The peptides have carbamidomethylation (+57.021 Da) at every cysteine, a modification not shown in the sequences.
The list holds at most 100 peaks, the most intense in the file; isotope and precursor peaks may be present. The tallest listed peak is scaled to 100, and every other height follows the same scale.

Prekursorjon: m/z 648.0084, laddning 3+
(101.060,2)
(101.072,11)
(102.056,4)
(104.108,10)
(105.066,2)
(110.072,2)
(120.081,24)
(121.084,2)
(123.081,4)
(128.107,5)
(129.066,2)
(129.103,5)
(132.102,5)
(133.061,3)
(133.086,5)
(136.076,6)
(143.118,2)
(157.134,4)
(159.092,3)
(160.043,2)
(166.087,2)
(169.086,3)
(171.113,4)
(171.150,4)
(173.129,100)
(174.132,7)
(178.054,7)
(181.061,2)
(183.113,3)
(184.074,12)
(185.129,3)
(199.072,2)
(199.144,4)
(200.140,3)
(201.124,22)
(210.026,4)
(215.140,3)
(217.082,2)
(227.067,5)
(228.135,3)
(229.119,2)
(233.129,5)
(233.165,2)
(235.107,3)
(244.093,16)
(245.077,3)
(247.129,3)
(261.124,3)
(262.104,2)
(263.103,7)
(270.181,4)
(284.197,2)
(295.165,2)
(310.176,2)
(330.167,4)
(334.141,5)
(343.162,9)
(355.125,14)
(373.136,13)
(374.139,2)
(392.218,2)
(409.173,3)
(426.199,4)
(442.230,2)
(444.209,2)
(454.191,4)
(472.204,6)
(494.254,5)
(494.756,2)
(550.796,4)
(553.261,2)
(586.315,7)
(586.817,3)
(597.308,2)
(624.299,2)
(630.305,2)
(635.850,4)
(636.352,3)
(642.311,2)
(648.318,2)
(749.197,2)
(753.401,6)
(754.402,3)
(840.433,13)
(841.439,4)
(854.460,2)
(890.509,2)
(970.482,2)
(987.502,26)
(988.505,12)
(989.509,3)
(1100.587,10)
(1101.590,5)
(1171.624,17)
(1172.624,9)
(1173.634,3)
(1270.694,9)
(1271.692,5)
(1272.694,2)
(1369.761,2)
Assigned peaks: y2 +LD = 247.129 | y5 +RGH = 597.308 | y7 +GV = 753.401 | y8 +S = 840.433 | y9 +F = 987.502 | y9(2+) = 494.254 | y10 +I = 1100.587 | y10(2+) = 550.796 | y11 +A = 1171.624 | y11(2+) = 586.315 | y12 +V = 1270.694 | y12(2+) = 635.850 | y13 +V = 1369.761 | b2 +SI = 201.124 | b3 +E = 330.167 | y2-18 = 229.119 | y9-17 = 970.482 | b2-18 = 183.113 | a2 = 173.129 | internal VA-28 = 143.118 | internal AI-28 = 157.134 | internal VA = 171.113 | internal VV-28 = 171.150 | internal AI = 185.129 | internal VV = 199.144 | internal QV-28 = 200.140 | internal ED-28 = 217.082 | internal ED-18 = 227.067 | internal QV = 228.135 | internal FS = 235.107 | internal DQ = 244.093 | internal ED = 245.077 | internal VVA = 270.181 | internal VAI = 284.197 | internal DQV = 343.162 | internal EDQ-18 = 355.125 | internal EDQ = 373.136 | internal DQVV = 442.230 | internal EDQV = 472.204 | Q immonium = 101.072 | E immonium = 102.056 | H immonium = 110.072 | F immonium = 120.081 | F immonium+i = 121.084 | a2+i = 174.132 | internal EDQ+i = 374.139 | y9(2+)+i = 494.756 | y11(2+)+i = 586.817 | y12(2+)+i = 636.352 | y7+i = 754.402 | y8+i = 841.439 | y9+i = 988.505 | y9+2i = 989.509 | y10+i = 1101.590 | y11+i = 1172.624 | y11+2i = 1173.634 | y12+i = 1271.692 | y12+2i = 1272.694
Peptide call: SIEDQVVAIFSGVRGHLD, firm, 99%
Formula: C85H136N24O28; Matched intensity: 75%; Bond coverage: 11 of 17

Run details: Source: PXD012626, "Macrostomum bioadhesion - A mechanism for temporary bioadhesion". Species: Macrostomum lignano. The sample: strain: DV1; material: tail tissue; extract: deglycosylated. The peptides result from digestion with Lys-N. The measurements used Q Exactive as the mass spectrometer and HCD for fragmentation.